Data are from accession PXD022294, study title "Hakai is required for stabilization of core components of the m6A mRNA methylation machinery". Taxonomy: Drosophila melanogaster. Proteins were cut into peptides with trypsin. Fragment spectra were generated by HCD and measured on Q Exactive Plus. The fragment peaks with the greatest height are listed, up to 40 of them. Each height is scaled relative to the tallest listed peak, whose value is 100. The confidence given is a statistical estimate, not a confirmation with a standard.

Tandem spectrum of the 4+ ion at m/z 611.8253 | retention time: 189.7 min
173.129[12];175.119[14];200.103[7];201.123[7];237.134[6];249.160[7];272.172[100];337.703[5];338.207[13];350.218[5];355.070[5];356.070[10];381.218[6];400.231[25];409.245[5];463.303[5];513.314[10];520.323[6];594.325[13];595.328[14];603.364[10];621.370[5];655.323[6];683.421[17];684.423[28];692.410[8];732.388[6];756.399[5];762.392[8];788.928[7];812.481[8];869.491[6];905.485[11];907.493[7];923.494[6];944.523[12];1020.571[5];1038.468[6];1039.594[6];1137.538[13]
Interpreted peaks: 175.119 is y1, 272.172 is y2, 655.323 is y10^2, 237.134 is b2, 350.218 is b3, 463.303 is b4, 520.323 is b5, 621.370 is b6, 692.410 is b7, 923.494 is b10, 603.364 is b6-H2O, 337.703 is b7-H2O^2, 381.218 is b8-H2O^2, 905.485 is b10-H2O, 173.129 is internal SI-CO, 201.123 is internal SI, 762.392 is internal PWHLLD
Peptide: HVLIGTASGSIVEM(+15.99)PWHLLDPR (probable)
Modified residues: oxidation on M14 | Calculated monoisotopic mass: 2443.2682 Da | Neutral mass: 2443.272 Da